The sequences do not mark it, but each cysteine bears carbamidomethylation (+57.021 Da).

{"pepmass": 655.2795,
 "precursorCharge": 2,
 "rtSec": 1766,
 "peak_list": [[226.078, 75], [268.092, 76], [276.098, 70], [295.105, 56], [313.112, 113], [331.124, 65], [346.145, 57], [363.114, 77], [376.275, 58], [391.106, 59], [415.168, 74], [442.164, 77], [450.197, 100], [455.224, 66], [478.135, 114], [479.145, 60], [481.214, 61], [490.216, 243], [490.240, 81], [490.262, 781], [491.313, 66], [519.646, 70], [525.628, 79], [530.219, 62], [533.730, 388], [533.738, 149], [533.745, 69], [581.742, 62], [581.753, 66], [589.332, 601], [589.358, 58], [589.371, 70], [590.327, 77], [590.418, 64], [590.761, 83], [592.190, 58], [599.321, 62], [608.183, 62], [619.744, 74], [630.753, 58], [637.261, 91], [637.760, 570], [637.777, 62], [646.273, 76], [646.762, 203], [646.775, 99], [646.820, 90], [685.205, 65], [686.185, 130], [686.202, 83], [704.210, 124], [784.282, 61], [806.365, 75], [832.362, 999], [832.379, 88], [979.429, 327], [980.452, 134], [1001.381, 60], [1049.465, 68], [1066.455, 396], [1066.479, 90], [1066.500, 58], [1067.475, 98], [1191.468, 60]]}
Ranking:
* ENSFY(ph)VDTVR	very high
Modified residues: phosphorylation on Y5; Molecular formula: C54H81N14O22P; Explained intensity: 53%; Backbone bonds with an ion: 6 of 9; Organism: Homo sapiens; Observed mass: 1308.544 Da
Peak identities: {"y4": 490.262, "y5": 589.332, "y6": 832.362, "y7": 979.429, "y7 2+": 490.216, "y8": 1066.455, "y8 2+": 533.738, "y9 2+": 590.761, "b3": 331.124, "y7-H2O 2+": 481.214, "y9-H2O 2+": 581.753, "b2-H2O": 226.078, "b3-H2O": 313.112, "b5-NH3": 704.210, "precursor-H2O 2+": 646.273, "precursor-NH3 2+": 646.762, "internal FY(ph)": 391.106, "internal SFY(ph)": 478.135, "precursor-H2O 2+ M+1": 646.775}

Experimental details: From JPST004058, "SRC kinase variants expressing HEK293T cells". Organism of origin: Homo sapiens. Conditions of this sample: strain: HEK293T; material: cell lysate; extract: TiO2 phosphopeptide enrichment. Proteins were digested with trypsin.